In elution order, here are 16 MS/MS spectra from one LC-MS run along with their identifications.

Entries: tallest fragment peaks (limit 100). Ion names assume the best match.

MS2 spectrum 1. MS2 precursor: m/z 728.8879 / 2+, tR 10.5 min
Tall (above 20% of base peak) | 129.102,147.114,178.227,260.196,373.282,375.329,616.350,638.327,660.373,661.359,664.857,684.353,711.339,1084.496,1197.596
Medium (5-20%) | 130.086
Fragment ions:
- 129.102: y1-H2O
- 130.086: y1-NH3
- 147.114: y1
- 260.196: y2
- 373.282: y3
- 1084.496: b10
Leading candidate: KPQQEGETGEIIK
Reliability: 90%
Precursor mass error: +3.0 ppm; Backbone bonds with an ion: 3 of 12; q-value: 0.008; Neutral mass: 1455.761 Da; Residues the ladder does not order: K1-E10

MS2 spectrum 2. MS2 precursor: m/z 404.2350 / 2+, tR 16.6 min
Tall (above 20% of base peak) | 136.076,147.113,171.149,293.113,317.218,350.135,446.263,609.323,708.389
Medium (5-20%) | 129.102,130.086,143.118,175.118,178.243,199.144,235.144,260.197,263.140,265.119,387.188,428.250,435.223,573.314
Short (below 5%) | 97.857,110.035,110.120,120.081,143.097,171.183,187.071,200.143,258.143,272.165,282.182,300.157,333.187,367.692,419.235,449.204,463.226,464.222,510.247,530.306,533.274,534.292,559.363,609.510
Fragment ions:
- 129.102: y1-H2O
- 130.086: y1-NH3
- 136.076: imm(Y)
- 147.113: y1
- 171.149: a2
- 187.071: int EG
- 199.144: b2
- 235.144: int VY-CO
- 260.197: y2
- 263.140: int VY
- 265.119: int YE-CO
- 293.113: int YE
- 300.157: int EGL
- 317.218: y3
- 350.135: int YEG
- 428.250: y4-H2O
- 446.263: y4
- 449.204: int VYEG
- 609.323: y5
- 708.389: y6
Leading candidate: VVYEGLK
Reliability: 99%
Precursor mass error: +2.0 ppm; Backbone bonds with an ion: 6 of 6; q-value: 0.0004; Neutral mass: 806.455 Da; Residues the ladder does not order: none

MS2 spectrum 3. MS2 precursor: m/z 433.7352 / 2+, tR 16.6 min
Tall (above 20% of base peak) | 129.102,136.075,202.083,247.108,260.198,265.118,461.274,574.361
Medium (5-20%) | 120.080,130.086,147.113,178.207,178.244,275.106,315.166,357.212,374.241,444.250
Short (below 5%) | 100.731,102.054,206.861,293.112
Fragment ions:
- 102.054: a1
- 129.102: y1-H2O
- 130.086: y1-NH3
- 136.075: imm(Y)
- 147.113: y1
- 202.083: int SN
- 260.198: y2
- 265.118: a2
- 275.106: b2-H2O
- 293.112: b2
- 315.166: int ISN
- 357.212: y3-NH3
- 374.241: y3
- 444.250: y4-NH3
- 461.274: y4
- 574.361: y5
Leading candidate: EYISNLK
Reliability: 99%
Precursor mass error: +1.5 ppm; Backbone bonds with an ion: 5 of 6; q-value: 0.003; Neutral mass: 865.456 Da; Residues the ladder does not order: E1-Y2

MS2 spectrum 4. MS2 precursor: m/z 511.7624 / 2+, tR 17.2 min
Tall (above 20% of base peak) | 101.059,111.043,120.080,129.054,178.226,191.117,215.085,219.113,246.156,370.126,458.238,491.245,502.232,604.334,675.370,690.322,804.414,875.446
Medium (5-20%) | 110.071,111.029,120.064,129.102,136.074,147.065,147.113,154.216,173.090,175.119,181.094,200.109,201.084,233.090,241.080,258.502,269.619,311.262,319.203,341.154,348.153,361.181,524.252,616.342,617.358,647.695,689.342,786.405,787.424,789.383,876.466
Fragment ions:
- 120.080: imm(F)
- 129.102: y1-H2O
- 147.113: y1
- 191.117: a2
- 219.113: b2
- 319.203: y3
- 348.153: b3
- 491.245: y5
- 604.334: y6
- 675.370: y7
- 786.405: y8-H2O
- 804.414: y8
- 875.446: y9
Leading candidate: FAEALGDTAK
Reliability: 99%
Precursor mass error: +2.2 ppm; Backbone bonds with an ion: 7 of 9; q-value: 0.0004; Neutral mass: 1021.510 Da; Residues the ladder does not order: G6-D7, T8-A9

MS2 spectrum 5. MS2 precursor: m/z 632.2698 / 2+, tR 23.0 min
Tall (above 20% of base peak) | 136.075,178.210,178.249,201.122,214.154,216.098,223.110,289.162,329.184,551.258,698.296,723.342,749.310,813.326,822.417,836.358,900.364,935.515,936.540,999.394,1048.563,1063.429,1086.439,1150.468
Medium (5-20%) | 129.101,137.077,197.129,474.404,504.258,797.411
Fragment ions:
- 136.075: imm(Y)
- 137.077: imm(Y) iso1
- 201.122: b2
- 289.162: y3
- 551.258: y5
- 698.296: y6
- 813.326: y7
- 836.358: y8-CH4SO
- 900.364: y8
- 1063.429: y9
- 1150.468: y10
Leading candidate: LSYSDM(ox)FDGGR
Reliability: 99%
Precursor mass error: +1.0 ppm; Backbone bonds with an ion: 7 of 10; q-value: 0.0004; Neutral mass: 1262.525 Da; Residues the ladder does not order: F7-D8, G9-R11

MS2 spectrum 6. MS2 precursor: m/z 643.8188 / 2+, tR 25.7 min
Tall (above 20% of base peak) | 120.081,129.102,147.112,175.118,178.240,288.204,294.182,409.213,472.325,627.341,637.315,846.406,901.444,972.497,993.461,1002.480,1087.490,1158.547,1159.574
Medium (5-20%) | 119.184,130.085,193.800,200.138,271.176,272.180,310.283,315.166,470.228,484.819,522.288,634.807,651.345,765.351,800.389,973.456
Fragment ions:
- 120.081: imm(F)
- 129.102: y1-H2O
- 130.085: y1-NH3
- 147.112: y1
- 200.138: b2
- 294.182: y2
- 315.166: b3
- 409.213: y3
- 470.228: b5-NH3
- 522.288: y4
- 634.807: p-H2O++
- 637.315: y5
- 765.351: b7
- 800.389: y6
- 901.444: y7
- 993.461: b9
- 1087.490: y9
- 1158.547: y10
Leading candidate: KADATYDLDFK
Reliability: 99%
Precursor mass error: +3.1 ppm; Backbone bonds with an ion: 10 of 10; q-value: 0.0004; Neutral mass: 1285.623 Da; Residues the ladder does not order: none

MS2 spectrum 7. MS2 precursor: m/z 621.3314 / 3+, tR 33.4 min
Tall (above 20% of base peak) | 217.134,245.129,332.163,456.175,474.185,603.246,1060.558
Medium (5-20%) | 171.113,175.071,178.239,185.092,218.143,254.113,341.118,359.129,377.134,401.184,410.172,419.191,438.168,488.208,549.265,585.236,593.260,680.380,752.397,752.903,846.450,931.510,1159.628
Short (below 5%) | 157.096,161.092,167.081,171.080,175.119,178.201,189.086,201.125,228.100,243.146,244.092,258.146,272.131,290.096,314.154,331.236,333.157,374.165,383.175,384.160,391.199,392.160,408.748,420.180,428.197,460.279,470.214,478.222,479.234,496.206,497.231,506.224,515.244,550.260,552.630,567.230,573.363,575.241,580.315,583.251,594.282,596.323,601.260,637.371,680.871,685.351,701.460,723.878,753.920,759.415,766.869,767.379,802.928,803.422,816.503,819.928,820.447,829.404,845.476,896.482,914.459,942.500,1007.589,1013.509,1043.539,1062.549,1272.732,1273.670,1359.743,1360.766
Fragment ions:
- 171.113: b2
- 201.125: y2-NH3
- 258.146: b3
- 331.236: y3
- 408.748: y7++
- 460.279: y4
- 573.363: y5
- 580.315: y10++
- 680.380: y12++
- 685.351: b8-H2O
- 701.460: y6
- 752.397: y14++
- 752.903: y14++ iso1
- 802.928: y15++
- 846.450: y16++
- 931.510: y8
- 1043.539: y9-NH3
- 1060.558: y9
- 1159.628: y10
- 1359.743: y12
Leading candidate: GLSTGSSLVEDDKIELAK
Reliability: 99%
Precursor mass error: +2.3 ppm; Backbone bonds with an ion: 12 of 17; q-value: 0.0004; Neutral mass: 1860.972 Da; Residues the ladder does not order: G1-L2, G5-S6, S7-L8, L16-K18

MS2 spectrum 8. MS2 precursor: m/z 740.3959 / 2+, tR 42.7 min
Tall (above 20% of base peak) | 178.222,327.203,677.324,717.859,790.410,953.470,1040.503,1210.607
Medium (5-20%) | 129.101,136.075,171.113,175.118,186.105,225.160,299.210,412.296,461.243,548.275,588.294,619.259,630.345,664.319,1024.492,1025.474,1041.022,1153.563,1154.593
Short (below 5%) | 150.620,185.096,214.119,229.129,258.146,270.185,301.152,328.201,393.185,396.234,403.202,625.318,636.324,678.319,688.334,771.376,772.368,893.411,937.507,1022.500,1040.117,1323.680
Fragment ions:
- 129.101: a2
- 136.075: imm(Y)
- 171.113: int IG
- 175.118: y1
- 229.129: y2-NH3
- 258.146: int GIS
- 270.185: b3
- 299.210: a4
- 327.203: b4
- 461.243: y4
- 548.275: y5
- 677.324: y6
- 790.410: y7
- 953.470: y8
- 1022.500: y9-H2O
- 1040.503: y9
- 1153.563: y10
- 1210.607: y11
- 1323.680: y12
Leading candidate: GVIGISYLESSQAR
Reliability: 99%
Precursor mass error: +2.9 ppm; Backbone bonds with an ion: 10 of 13; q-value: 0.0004; Neutral mass: 1478.777 Da; Residues the ladder does not order: G1-V2, S11-A13

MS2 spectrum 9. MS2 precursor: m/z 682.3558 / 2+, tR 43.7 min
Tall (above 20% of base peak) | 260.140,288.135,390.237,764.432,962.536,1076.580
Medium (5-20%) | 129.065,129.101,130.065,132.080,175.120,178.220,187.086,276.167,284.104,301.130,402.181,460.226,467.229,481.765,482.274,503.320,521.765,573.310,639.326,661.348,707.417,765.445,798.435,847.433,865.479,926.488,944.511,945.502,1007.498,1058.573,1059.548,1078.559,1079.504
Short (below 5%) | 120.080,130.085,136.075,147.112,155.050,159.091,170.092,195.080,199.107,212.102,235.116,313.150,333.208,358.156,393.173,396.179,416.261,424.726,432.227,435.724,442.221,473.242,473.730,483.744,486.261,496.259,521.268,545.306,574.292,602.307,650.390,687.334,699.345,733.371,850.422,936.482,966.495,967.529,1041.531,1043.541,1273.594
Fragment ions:
- 120.080: imm(F)
- 129.101: y1-H2O
- 130.085: y1-NH3
- 147.112: y1
- 159.091: imm(W)
- 199.107: int PT
- 212.102: int NP
- 260.140: a2
- 288.135: b2
- 301.130: int WN
- 313.150: int NPT
- 333.208: y3
- 390.237: y4
- 402.181: b3
- 424.726: y9-NH3++
- 481.765: y10++
- 503.320: y5
- 650.390: y6
- 707.417: y7
- 764.432: y8
- 865.479: y9
- 944.511: y10-H2O
- 945.502: y10-NH3
- 962.536: y10
- 1058.573: y11-H2O
- 1059.548: y11-NH3
- 1076.580: y11
Leading candidate: TWNPTGGFIGSVK
Reliability: 99%
Precursor mass error: +2.8 ppm; Backbone bonds with an ion: 10 of 12; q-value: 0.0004; Neutral mass: 1362.697 Da; Residues the ladder does not order: T1-W2, S11-V12

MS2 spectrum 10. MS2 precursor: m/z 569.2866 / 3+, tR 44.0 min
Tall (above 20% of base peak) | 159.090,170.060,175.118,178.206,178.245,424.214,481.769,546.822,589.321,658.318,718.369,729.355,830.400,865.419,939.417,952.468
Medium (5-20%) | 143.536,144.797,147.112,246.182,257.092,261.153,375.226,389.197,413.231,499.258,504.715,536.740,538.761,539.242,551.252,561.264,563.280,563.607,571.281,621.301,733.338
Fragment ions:
- 147.112: y1
- 261.153: y3
- 424.214: y4
- 563.280: p-H2O+++
- 563.607: p-NH3+++
- 571.281: y5
- 658.318: y6
- 729.355: y7
- 830.400: y8
Leading candidate: YSIEQVGVTASFYGGK
Reliability: 90%
Precursor mass error: +1.2 ppm; Backbone bonds with an ion: 7 of 15; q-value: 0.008; Neutral mass: 1704.838 Da; Residues the ladder does not order: Y1-V8

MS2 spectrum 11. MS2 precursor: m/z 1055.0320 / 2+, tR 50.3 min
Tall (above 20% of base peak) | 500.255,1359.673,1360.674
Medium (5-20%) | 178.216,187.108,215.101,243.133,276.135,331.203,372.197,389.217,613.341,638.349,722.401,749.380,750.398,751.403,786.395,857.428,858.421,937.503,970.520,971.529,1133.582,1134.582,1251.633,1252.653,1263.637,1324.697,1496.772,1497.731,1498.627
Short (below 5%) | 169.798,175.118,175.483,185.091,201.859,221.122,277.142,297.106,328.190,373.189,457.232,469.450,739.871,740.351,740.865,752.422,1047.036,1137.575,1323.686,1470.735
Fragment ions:
- 175.118: y1
- 372.197: b3
- 373.189: y4-NH3
- 500.255: b4
- 613.341: b5
- 722.401: a6
- 739.871: y15-H2O++
- 740.351: y15-NH3++
- 750.398: b6
- 786.395: y9
- 857.428: y10
- 970.520: y11
- 971.529: y11 iso1
- 1133.582: y12
- 1252.653: b10
- 1323.686: b11
- 1359.673: y14
Leading candidate: (pyro)-QIFQLHPEYIAPGGNAAGSR
Reliability: 90%
Precursor mass error: +2.6 ppm; Backbone bonds with an ion: 9 of 19; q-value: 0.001; Neutral mass: 2108.049 Da; Residues the ladder does not order: Q1-F3, P7-E8, P12-S19

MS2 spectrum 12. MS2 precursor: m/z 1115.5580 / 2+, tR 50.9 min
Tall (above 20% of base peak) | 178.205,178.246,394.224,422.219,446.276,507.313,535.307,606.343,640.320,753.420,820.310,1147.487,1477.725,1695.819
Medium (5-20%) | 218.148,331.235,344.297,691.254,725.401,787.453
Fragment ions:
- 218.148: y2
- 331.235: y3
- 394.224: a4
- 422.219: b4
- 535.307: b5
- 606.343: b6
- 753.420: b7
- 787.453: y7
- 1477.725: y13
- 1695.819: y15
Leading candidate: IGNHIAFPDYEADELVDIAK
Reliability: 90%
Precursor mass error: +2.7 ppm; Backbone bonds with an ion: 7 of 19; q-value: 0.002; Neutral mass: 2229.101 Da; Residues the ladder does not order: I1-H4, P8-D13, E14-D17, A19-K20

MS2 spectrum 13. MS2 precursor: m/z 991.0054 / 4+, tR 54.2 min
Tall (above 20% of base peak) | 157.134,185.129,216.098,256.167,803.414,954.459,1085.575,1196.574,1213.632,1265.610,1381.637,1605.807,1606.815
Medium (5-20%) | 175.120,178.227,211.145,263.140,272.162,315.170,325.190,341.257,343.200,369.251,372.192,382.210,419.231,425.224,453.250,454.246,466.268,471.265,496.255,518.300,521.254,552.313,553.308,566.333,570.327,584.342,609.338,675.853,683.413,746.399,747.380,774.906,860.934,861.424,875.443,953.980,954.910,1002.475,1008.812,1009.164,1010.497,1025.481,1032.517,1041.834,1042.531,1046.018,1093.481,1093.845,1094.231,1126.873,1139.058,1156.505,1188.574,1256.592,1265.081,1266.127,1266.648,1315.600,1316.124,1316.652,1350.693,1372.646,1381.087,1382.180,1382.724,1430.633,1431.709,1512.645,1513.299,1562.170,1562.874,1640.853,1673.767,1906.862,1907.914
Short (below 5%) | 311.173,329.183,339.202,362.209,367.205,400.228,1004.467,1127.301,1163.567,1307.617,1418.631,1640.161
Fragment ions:
- 157.134: a2
- 175.120: y1
- 185.129: b2
- 211.145: int PI
- 216.098: int SQ
- 256.167: b3
- 263.140: int VY
- 272.162: int ALS
- 311.173: int LSQ-H2O
- 315.170: int SQV
- 329.183: int LSQ
- 339.202: int QPI
- 341.257: a4
- 343.200: int AALS
- 362.209: int VVY
- 369.251: b4
- 372.192: int SQVG
- 419.231: int GVVY
- 496.255: y4
- 566.333: b6-H2O
- 584.342: b6
- 609.338: y5
- 675.853: y11++
- 683.413: b7
- 746.399: y6
- 774.906: y13++
- 803.414: y14++
- 860.934: y15++
- 875.443: y7
- 1010.497: y18++
- 1046.018: y19++
- 1085.575: y9
- 1139.058: y21++
- 1196.574: y22++
- 1213.632: y10
- 1256.592: y23-NH3++
- 1350.693: y11
- 1372.646: y25-NH3++
- 1605.807: y14
- 1606.815: y14 iso1
Leading candidate: LAALSQVGVVYVMTHDSVALGEDGPTHQPIEHLASYR
Reliability: 99%
Precursor mass error: +2.1 ppm; Backbone bonds with an ion: 20 of 36; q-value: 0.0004; Neutral mass: 3959.992 Da; Residues the ladder does not order: L1-A2, S5-Q6, G8-H15, S17-V18, L20-E22, P25-T26, P29-I30, A34-Y36

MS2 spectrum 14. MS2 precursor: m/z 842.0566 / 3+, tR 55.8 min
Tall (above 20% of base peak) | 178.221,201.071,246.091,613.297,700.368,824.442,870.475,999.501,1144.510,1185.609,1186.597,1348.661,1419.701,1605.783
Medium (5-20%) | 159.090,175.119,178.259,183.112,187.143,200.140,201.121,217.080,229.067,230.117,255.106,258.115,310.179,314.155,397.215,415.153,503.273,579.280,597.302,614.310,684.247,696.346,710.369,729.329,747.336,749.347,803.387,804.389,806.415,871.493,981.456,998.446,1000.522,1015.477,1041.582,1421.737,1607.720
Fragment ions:
- 159.090: imm(W)
- 229.067: b2-NH3
- 246.091: b2
- 310.179: y2
- 700.368: y5
- 803.387: y12++
- 870.475: y7
- 1185.609: y9
- 1348.661: y10
- 1419.701: y11
- 1605.783: y12
Leading candidate: MNIDTDTQWAYWEGIKDFYK
Reliability: 90%
Precursor mass error: +2.5 ppm; Backbone bonds with an ion: 8 of 19; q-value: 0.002; Neutral mass: 2523.148 Da; Residues the ladder does not order: M1-N2, I3-Q8, W12-E13, G14-I15, K16-F18, Y19-K20

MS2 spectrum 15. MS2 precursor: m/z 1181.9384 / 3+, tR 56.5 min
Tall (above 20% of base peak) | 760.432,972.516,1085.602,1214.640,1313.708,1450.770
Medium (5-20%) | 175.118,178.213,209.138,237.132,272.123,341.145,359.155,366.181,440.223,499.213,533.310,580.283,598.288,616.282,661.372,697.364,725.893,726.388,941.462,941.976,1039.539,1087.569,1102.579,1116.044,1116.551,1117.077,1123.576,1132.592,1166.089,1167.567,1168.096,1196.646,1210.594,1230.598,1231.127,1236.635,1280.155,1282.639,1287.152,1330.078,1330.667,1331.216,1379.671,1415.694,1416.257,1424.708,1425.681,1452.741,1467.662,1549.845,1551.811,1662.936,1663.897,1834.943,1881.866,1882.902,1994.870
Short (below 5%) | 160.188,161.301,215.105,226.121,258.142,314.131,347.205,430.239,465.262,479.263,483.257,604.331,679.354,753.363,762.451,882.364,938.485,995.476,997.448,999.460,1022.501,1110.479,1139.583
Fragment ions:
- 175.118: y1
- 215.105: b2
- 272.123: b3
- 341.145: b4-H2O
- 347.205: y3
- 359.155: b4
- 366.181: int HVE
- 440.223: b5-H2O
- 479.263: int HVEL
- 533.310: y5
- 598.288: b7-H2O
- 604.331: y6
- 616.282: b7
- 661.372: y7
- 697.364: b8-H2O
- 725.893: y14++
- 726.388: y14++ iso1
- 760.432: y8
- 941.462: b20++
- 972.516: y10
- 1085.602: y11
- 1087.569: y21-H2O++
- 1116.044: b23++
- 1116.551: b23++ iso1
- 1123.576: y22-NH3++
- 1196.646: y12-H2O
- 1210.594: b13
- 1214.640: y12
- 1313.708: y13
- 1450.770: y14
- 1549.845: y15
- 1662.936: y16
- 1834.943: y18
- 1881.866: b20
Leading candidate: VDGSVGTVGITSHAADELGDIVHVELPDVGASVTAR
Reliability: 99%
Precursor mass error: +2.3 ppm; Backbone bonds with an ion: 19 of 35; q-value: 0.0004; Neutral mass: 3542.793 Da; Residues the ladder does not order: V1-D2, V5-T7, V8-H13, A14-L18, G19-D20, P27-D28, S32-V33, T34-A35

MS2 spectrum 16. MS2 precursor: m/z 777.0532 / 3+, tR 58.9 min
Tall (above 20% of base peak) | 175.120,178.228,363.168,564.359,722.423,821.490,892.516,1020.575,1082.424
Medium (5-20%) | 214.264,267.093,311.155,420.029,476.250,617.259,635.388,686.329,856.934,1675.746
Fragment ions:
- 175.120: y1
- 363.168: b3
- 476.250: b4
- 564.359: y4
- 635.388: y5
- 722.423: y6
- 821.490: y7
- 892.516: y8
- 1020.575: y9
Leading candidate: SFQLIEMEDSEQAVSALYLR
Reliability: 90%
Precursor mass error: +3.0 ppm; Backbone bonds with an ion: 9 of 19; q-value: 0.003; Neutral mass: 2328.138 Da; Residues the ladder does not order: S1-Q3, I5-E11, L17-L19

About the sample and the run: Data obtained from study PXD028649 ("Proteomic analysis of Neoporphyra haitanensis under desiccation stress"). The sample was obtained from Pyropia haitanensis. Freeze-dried thalli lysed in SDT buffer, acetone-precipitated, trypsin-digested, desalted; peptides fractionated and analysed by nano-LC (Easy-nLC 1200, PepMap C18) MS/MS on an Orbitrap Fusion Lumos; label-free quantification. The sample: material: thalli; treatment: desiccation to 5% relative water content. The protease used was trypsin. The mass spectrometer used was Orbitrap Fusion Lumos, with HCD as the fragmentation method.